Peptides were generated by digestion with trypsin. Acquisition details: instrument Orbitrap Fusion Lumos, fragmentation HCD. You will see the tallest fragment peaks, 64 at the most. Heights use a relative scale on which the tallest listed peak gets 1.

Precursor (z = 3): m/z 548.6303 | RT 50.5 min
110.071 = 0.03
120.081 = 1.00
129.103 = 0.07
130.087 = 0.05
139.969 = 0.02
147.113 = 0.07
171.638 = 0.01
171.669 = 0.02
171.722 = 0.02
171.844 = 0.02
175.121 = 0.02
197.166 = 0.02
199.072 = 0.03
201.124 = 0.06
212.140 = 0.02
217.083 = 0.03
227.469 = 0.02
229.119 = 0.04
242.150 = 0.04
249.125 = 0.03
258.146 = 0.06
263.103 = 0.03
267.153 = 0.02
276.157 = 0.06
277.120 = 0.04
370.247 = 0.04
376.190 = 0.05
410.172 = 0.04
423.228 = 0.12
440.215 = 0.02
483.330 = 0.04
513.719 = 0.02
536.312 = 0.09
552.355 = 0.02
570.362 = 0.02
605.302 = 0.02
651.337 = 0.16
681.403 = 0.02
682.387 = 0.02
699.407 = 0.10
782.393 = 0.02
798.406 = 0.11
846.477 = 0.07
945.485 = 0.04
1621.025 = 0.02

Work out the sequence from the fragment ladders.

A neutral mass of 1642.869 Da follows from the precursor at m/z 548.6303 with charge 3+.

y ladder, read from the C-terminal end, beginning with water plus a proton (19.018):
y1 147.113: +128.095 = K
y2 276.157: +129.044 = E
y3 423.228: +147.071 = F
y4 536.312: +113.084 = L/I
y5 651.337: +115.025 = D
y6 798.406: +147.069 = F
y7 945.485: +147.079 = F
Remainder from the last y ion to MH+: 698.39 = an open gap

b series, reading in from the N-terminus, initial value a proton (1.007):
b? 370.247: +369.240 = an open gap
b? 483.330: +113.083 = L/I
b? 570.362: +87.032 = S
b? 699.407: +129.045 = E
b? 846.477: +147.070 = F

Combined: [369.240 Da]LSEFFDLFEK. These steps give only the mass of each gap. Any L could be I.

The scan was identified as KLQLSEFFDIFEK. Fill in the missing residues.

Gap 369.240 -> KLQ (369.238)
The peptide's calculated mass is 1642.861 Da.

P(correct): 0.99
Explained peaks: y1 at 147.113; y2 at 276.157; y3 at 423.228; y4 at 536.312; y5 at 651.337; y6 at 798.406; y7 at 945.485; b3 at 370.247; b4 at 483.330; b5 at 570.362; b6 at 699.407; b7 at 846.477; y1-H2O at 129.103; y1-NH3 at 130.087; y2-H2O at 258.146; b5-H2O at 552.355; b6-H2O at 681.403; b6-NH3 at 682.387; int SE-H2O at 199.072; int LS at 201.124; int SE at 217.083; int DI at 229.119; int LQ at 242.150; int EF-CO at 249.125; int FD at 263.103; int EF at 277.120; int FDI at 376.190; int FFD at 410.172; F immonium at 120.081